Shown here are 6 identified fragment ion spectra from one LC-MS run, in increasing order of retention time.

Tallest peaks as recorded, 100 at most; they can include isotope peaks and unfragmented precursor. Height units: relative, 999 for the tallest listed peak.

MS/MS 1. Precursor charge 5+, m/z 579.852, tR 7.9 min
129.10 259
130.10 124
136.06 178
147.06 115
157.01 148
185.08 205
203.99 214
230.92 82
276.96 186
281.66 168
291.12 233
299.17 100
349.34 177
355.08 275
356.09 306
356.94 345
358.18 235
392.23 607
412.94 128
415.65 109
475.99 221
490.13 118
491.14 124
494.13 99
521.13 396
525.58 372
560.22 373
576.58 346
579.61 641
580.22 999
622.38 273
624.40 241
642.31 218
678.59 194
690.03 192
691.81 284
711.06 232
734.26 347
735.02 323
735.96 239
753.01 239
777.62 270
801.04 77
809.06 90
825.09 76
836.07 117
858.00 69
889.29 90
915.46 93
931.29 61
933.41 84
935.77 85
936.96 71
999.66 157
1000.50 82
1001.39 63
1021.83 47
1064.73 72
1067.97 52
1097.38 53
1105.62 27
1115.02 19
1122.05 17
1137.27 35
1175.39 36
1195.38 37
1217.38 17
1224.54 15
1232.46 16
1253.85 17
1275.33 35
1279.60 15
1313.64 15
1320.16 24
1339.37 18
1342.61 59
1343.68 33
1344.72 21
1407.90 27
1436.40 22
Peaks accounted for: y1-H2O = 129.10 | y1 = 147.06 | y2 = 203.99 | b2 = 276.96 | y3 = 291.12 | y4 = 392.23 | b4 = 494.13 | y5 = 521.13 | y6 = 622.38 | b14 2+ = 809.06 | b20 2+ = 1137.27 | y12 = 1279.60
Sequences that fit:
1. M[Oxidation]ENCLGDSRHEAEKPETSENTETSGK - almost certain
Chemical formula: C113H183N35O50S2 | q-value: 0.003

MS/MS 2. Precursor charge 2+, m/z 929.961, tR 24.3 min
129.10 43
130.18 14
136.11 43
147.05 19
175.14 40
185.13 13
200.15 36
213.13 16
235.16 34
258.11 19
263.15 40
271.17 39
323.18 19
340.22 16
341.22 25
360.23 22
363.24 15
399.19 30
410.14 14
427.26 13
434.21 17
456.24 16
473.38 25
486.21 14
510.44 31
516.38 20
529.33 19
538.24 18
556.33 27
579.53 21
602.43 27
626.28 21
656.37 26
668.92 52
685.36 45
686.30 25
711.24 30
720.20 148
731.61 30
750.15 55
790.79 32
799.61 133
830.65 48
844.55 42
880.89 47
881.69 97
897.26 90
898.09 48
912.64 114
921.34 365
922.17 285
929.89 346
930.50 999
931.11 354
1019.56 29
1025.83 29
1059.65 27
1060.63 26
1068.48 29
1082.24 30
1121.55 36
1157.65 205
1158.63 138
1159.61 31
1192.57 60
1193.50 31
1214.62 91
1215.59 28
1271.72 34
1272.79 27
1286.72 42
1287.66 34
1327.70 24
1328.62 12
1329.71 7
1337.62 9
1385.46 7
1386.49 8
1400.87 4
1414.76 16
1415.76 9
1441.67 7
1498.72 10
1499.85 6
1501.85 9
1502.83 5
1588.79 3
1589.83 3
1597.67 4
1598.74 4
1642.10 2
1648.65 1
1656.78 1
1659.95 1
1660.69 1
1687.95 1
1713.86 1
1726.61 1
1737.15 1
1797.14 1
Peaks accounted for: y1-H2O = 129.10 | y1 = 147.05 | b2 = 200.15 | b3 = 271.17 | b4-H2O = 340.22 | b4-NH3 = 341.22 | y3 = 360.23 | b5-H2O = 427.26 | y4-NH3 = 456.24 | y4 = 473.38 | b6-NH3 = 556.33 | y10 2+ = 579.53 | y5 = 602.43 | b7-NH3 = 685.36 | b7-NH3 M+1 = 686.30 | y6 = 731.61 | b8 = 799.61 | y15 2+ = 830.65 | y7 = 844.55 | precursor-H2O 2+ = 921.34 | y10 = 1157.65 | y10 M+1 = 1158.63 | y11 = 1286.72 | y11 M+1 = 1287.66 | b13 = 1386.49 | y12 = 1414.76 | y12 M+1 = 1415.76 | y13 = 1501.85 | y13 M+1 = 1502.83
Sequences that fit:
1. QAASSQEPSELEELRGK - almost certain
Chemical formula: C76H127N23O31 | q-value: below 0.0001

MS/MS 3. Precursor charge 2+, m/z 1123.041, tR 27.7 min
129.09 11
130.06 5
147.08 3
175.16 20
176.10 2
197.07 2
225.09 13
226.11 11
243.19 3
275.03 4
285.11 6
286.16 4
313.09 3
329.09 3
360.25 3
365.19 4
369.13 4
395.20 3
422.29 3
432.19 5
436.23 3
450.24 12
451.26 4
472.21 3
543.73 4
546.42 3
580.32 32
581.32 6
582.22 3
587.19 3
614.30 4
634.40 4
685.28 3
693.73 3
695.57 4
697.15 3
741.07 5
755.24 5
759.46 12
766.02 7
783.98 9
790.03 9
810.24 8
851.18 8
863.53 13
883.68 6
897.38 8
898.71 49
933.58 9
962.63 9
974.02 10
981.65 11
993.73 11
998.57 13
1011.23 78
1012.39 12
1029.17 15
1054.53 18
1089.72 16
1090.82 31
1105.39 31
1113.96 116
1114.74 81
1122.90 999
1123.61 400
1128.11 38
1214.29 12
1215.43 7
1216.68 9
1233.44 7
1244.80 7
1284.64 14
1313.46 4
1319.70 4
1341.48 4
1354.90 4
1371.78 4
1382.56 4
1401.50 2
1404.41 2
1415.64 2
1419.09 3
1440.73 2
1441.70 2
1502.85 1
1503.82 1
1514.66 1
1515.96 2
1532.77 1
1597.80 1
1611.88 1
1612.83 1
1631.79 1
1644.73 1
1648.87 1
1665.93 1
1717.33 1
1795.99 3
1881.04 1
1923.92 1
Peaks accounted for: y1 = 175.16 | b2 = 225.09 | a4 = 422.29 | b4-H2O = 432.19 | b4 = 450.24 | b4 M+1 = 451.26 | y5 = 580.32 | y5 M+1 = 581.32 | b6 = 634.40 | y8 = 863.53 | y17 2+ = 898.71 | y18 2+ = 962.63 | y19 2+ = 1011.23 | y20 2+ = 1054.53 | precursor-H2O 2+ = 1113.96 | b13 = 1382.56 | y17 = 1795.99
Sequences that fit:
1. HSPQPSPSSSFNEGLLPGNHR - highly likely
Chemical formula: C96H145N31O32 | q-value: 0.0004

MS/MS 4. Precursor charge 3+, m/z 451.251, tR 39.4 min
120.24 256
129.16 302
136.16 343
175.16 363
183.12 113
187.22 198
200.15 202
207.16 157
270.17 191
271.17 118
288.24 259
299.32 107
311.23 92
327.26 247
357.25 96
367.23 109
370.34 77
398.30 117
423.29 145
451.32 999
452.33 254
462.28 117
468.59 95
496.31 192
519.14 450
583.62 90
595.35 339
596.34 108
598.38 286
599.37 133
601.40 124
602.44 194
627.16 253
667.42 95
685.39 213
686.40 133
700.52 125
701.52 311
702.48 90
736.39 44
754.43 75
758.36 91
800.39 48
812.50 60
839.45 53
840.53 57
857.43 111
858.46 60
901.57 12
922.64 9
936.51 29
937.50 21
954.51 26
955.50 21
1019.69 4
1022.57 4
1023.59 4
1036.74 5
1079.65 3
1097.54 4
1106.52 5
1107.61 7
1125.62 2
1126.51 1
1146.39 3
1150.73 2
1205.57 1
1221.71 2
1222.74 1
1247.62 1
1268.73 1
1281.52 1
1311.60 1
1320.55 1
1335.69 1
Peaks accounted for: imm F = 120.24 | imm Y = 136.16 | y1 = 175.16 | y2-H2O = 270.17 | y2 = 288.24 | a4 = 370.34 | b4 = 398.30 | y4 = 598.38 | y4 M+1 = 599.37 | y11 2+ = 627.16 | b7 = 667.42 | y5 = 685.39 | b8-H2O = 736.39 | b8 = 754.43 | y6 = 800.39 | y7-H2O = 839.45 | y7 = 857.43 | y7 M+1 = 858.46 | b9 = 901.57 | y8-H2O = 936.51 | y8 = 954.51
Sequences that fit:
1. VKGLPGDSFYIR - almost certain
Chemical formula: C63H98N16O17 | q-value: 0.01

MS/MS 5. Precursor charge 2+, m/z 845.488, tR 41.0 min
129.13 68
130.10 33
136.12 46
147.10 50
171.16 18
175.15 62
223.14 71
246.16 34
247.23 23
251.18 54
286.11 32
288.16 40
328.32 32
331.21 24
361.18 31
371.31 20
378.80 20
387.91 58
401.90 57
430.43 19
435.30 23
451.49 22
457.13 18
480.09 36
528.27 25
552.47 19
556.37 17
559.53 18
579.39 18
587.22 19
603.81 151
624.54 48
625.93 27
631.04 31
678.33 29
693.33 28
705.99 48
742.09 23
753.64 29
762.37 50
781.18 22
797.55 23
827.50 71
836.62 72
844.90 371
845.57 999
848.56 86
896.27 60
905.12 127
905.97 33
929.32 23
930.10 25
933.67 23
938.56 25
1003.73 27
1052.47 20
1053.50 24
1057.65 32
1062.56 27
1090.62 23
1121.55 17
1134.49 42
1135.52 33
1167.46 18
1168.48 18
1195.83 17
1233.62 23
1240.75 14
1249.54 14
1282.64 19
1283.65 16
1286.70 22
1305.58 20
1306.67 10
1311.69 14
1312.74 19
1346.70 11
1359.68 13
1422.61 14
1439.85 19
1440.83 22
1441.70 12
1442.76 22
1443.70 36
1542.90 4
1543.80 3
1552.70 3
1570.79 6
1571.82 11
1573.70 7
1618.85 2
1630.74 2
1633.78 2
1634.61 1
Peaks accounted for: y1-H2O = 129.13 | y1 = 147.10 | a2 = 223.14 | b2 = 251.18 | y3 = 331.21 | b3-H2O = 361.18 | y4 = 430.43 | y10 2+ = 556.37 | b5 = 579.39 | b11 2+ = 631.04 | precursor-H2O 2+ = 836.62 | b8 = 933.67 | y11 = 1240.75 | y12 = 1311.69 | b12 = 1359.68 | y13 = 1439.85 | y13 M+1 = 1440.83
Sequences that fit:
1. HIQAELLQQQAVLAK - almost certain
Chemical formula: C75H128N22O22 | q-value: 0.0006

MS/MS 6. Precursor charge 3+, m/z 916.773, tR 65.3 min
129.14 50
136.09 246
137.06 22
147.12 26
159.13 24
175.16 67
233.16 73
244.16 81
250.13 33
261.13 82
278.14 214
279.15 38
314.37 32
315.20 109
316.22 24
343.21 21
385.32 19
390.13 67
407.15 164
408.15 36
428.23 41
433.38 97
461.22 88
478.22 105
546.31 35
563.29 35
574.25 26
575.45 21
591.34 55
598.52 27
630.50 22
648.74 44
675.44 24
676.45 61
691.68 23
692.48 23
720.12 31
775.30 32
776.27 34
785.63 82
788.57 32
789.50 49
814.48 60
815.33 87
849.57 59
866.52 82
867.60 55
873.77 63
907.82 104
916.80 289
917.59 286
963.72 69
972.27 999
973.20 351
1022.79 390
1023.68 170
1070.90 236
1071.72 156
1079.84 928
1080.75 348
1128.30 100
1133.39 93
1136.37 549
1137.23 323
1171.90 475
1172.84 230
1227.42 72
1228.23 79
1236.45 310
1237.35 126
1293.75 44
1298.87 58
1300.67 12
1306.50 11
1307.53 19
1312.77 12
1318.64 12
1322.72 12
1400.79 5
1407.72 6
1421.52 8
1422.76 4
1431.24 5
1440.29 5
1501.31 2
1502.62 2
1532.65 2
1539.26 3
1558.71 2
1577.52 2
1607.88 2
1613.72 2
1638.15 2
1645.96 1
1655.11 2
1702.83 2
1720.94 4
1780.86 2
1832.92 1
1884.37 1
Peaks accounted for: imm Y = 136.09 | y1 = 175.16 | a2 = 250.13 | b2-NH3 = 261.13 | b2 = 278.14 | b3-NH3 = 390.13 | b3 = 407.15 | b3 M+1 = 408.15 | b4-NH3 = 461.22 | b4 = 478.22 | b5-NH3 = 574.25 | b5 = 591.34 | y5 = 598.52 | y14 2+ = 785.63 | b7-NH3 = 789.50 | y8-NH3 = 849.57 | y8 = 866.52 | y8 M+1 = 867.60 | y17 2+ = 972.27 | y18 2+ = 1022.79 | y19-H2O 2+ or y19-NH3 2+ = 1070.90 | y19 2+ = 1079.84 | y20 2+ = 1136.37 | y21 2+ = 1171.90 | y22 2+ = 1236.45
Sequences that fit:
1. YNEALNTPFEMNLSEEPGNPGLRR - almost certain
Chemical formula: C118H182N34O40S | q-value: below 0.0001

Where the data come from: The sample was prepared from Mus musculus. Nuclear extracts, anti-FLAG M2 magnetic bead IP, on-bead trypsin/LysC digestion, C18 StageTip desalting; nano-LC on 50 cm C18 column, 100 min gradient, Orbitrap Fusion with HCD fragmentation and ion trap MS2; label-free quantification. Digestion: trypsin. Setup: Orbitrap Fusion, HCD. MS2 resolution: low (0.5 m/z tolerance).